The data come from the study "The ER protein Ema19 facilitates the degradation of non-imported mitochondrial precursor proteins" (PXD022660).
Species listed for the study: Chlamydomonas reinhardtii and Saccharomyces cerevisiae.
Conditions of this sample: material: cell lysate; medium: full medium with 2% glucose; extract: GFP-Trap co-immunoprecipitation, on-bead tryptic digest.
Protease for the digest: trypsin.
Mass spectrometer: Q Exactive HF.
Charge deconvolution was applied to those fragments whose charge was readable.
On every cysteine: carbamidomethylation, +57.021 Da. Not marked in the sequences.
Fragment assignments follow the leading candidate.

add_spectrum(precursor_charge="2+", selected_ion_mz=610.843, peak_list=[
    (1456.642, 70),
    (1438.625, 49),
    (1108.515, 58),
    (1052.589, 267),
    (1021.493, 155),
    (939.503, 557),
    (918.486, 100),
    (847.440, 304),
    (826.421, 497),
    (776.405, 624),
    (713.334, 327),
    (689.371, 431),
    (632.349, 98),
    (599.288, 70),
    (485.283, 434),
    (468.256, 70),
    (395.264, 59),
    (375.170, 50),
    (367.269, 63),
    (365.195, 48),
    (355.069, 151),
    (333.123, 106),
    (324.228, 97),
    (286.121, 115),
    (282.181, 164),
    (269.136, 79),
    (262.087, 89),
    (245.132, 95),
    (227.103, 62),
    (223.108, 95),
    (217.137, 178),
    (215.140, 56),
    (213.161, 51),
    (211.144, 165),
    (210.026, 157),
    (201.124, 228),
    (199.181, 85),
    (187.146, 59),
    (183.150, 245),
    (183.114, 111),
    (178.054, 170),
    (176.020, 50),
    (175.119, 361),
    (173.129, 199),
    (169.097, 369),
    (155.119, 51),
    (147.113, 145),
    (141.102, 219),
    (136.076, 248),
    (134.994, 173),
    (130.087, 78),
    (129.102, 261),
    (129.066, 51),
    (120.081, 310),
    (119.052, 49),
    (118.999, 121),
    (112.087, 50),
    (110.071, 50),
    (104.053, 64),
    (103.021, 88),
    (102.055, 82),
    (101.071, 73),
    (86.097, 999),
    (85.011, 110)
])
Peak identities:
- 86.097: Imm-L/I
- 112.087: Imm-R-17
- 120.081: Imm-F
- 136.076: Imm-Y
- 141.102: a2
- 169.097: b2
- 175.119: y1
- 183.150: int. PI-28
- 211.144: int. PI
- 282.181: b3
- 324.228: int. PIL
- 367.269: a4
- 395.264: b4
- 599.288: y4
- 713.334: y5
- 826.421: y6
- 939.503: y7
- 1052.589: y8
Likeliest peptide: APILLNNFYR
Match confidence: very high, 99%
Modifications: none
Elemental formula: C58H89N15O14
Matched intensity: 46%
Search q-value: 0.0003
Source protein: SET domain-containing protein 3 (SET3, P36124)
Position in protein: 565-574